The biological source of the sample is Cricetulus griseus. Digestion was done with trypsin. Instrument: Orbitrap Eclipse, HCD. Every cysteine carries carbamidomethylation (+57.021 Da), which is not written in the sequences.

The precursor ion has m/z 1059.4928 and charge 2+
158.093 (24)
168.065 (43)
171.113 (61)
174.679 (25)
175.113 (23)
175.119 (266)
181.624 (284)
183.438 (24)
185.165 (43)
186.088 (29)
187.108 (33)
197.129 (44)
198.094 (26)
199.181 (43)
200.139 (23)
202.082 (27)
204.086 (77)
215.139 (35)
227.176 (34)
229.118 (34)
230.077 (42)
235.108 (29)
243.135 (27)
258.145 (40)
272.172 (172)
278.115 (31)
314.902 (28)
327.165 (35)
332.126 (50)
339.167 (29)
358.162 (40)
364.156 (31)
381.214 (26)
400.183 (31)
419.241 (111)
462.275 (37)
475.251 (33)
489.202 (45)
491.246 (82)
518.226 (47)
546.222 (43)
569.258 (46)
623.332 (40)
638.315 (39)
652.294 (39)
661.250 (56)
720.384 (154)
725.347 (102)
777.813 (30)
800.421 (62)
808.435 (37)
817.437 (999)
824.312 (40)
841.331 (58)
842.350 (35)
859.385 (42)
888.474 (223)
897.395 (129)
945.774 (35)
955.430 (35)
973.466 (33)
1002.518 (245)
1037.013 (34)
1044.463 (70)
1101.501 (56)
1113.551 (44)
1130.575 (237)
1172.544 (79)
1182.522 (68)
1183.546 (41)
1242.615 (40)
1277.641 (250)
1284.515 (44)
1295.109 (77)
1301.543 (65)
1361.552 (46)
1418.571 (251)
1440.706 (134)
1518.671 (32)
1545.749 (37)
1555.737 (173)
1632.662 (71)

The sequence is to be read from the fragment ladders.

The neutral mass is 2116.971 Da for the 2+ precursor at m/z 1059.4928.

y ions: C-terminus first, starting mass water plus a proton (19.018):
y1 175.119: +156.101 = R
y2 272.172: +97.053 = P
y3 419.241: +147.069 = F
y5 623.332: +204.091 = tentatively F + G, order unknown
y6 720.384: +97.052 = P
y7 817.437: +97.053 = P
y8 888.474: +71.037 = A
y9 1002.518: +114.044 = N
y10 1130.575: +128.057 = Q
y11 1277.641: +147.066 = F
y12 1440.706: +163.065 = Y
y13 1555.737: +115.031 = D
Last y ion to whole peptide (MH+): 562.24 = an unread stretch

The b series is read from the N-terminus and starts from a proton (1.007):
b2 171.113: +170.106 = tentatively A + V, or G + L/I, order unknown
b4 400.183: +229.070 = tentatively D + N, order unknown
b 841.331: +441.148 = an unread stretch
b 1301.543: +460.212 = an unread stretch

Given the precursor mass, the b ion at 400.183 and the y ion at 1555.737 break bonds that are 163.07 apart: Y

What the steps support is {170.106}{229.070}YDYFQNAPP{204.091}FPR; they leave the rest open.

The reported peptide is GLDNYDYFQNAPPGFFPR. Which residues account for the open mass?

GL accounts for the 170.106 gap (calc. 170.106).
DN accounts for the 229.070 gap (calc. 229.070).
GF accounts for the 204.091 gap (calc. 204.090).
Total: 2116.964 Da calculated, 2116.971 Da from the precursor.

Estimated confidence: firm, 99%
Annotation: y1 = 175.119, y2 = 272.172, y3 = 419.241, y5 = 623.332, y6 = 720.384, y7 = 817.437, y8 = 888.474, y9 = 1002.518, y10 = 1130.575, y11 = 1277.641, y12 = 1440.706, y13 = 1555.737, b2 = 171.113, b4 = 400.183, b7 = 841.331, b11 = 1301.543, y1-NH3 = 158.093, y10-NH3 = 1113.551, b5-NH3 = 546.222, b6-NH3 = 661.250, b7-NH3 = 824.312, b11-NH3 = 1284.515, a3 = 258.145, int(NA) = 186.088, int(DN-CO) = 202.082, int(LD) = 229.118, int(DN) = 230.077, int(NY) = 278.115